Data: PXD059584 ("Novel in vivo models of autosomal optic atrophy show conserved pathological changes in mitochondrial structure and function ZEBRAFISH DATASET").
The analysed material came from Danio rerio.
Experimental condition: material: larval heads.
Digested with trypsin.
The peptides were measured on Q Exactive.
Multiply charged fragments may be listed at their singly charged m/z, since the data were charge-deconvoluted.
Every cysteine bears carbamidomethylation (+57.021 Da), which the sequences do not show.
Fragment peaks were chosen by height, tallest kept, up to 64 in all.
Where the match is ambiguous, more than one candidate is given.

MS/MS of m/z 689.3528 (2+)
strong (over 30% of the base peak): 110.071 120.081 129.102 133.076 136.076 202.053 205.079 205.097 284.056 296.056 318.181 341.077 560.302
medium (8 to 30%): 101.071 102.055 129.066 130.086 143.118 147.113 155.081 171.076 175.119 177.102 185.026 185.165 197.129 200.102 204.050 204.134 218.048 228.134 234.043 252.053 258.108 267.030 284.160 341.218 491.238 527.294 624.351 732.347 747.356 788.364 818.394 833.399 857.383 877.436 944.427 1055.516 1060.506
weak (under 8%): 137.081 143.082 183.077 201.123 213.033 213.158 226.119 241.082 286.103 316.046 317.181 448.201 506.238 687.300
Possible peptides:
1) GFIVQTGDPTGTGK 0.99
PTMs: none
Formula: C60H96N16O21
Calculated monoisotopic mass: 1376.6936 Da
Error: -1.8 ppm
Share of listed intensity explained: 31%
Bond coverage: 7 of 13
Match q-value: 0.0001
From protein: Peptidyl-prolyl cis-trans isomerase (ppil3, Q6IQL3)
Location: 48-61
Neutral mass: 1376.691 Da
Peak annotations: y1 +K at 147.113, y2 +G at 204.134, y6 at 560.302, y8 +GD at 732.347, y9 +T at 833.399, b2 +GF at 205.097, b3 +I at 318.181, y1-H2O at 129.102, y1-NH3 at 130.086, y10-NH3 at 944.427, b5-H2O at 527.294, b11-H2O at 1055.516, a2 at 177.102, internal IVQ at 341.218, imm(Q) at 101.071, imm(F) at 120.081